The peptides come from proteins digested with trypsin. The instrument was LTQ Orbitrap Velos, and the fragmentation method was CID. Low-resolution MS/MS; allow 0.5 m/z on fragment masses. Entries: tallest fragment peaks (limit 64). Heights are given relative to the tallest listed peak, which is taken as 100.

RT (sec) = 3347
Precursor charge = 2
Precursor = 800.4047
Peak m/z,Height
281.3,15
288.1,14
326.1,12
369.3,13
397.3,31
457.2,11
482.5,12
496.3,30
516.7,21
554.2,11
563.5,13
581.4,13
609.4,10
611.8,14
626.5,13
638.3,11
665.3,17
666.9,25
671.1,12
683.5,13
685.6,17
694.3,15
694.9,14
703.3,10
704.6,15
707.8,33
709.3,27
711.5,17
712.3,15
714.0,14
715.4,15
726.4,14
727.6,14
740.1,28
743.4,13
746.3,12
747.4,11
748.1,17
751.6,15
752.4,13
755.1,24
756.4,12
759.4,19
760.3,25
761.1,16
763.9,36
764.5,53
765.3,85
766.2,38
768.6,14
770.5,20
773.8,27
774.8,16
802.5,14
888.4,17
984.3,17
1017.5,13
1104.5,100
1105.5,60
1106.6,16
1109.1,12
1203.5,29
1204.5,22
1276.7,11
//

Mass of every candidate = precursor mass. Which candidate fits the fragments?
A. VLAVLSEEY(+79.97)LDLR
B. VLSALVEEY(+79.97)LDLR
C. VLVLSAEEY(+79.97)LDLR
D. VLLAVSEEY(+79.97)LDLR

Answer D: VLLAVSEEY(+79.97)LDLR.

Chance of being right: 99%
Ions assigned: y2 at 288.1; a4 at 369.3; b4 at 397.3; b5 at 496.3; y5 at 759.4; y6 at 888.4; y7 at 1017.5; y8 at 1104.5; y8 13C at 1105.5; y9 at 1203.5; y9 13C at 1204.5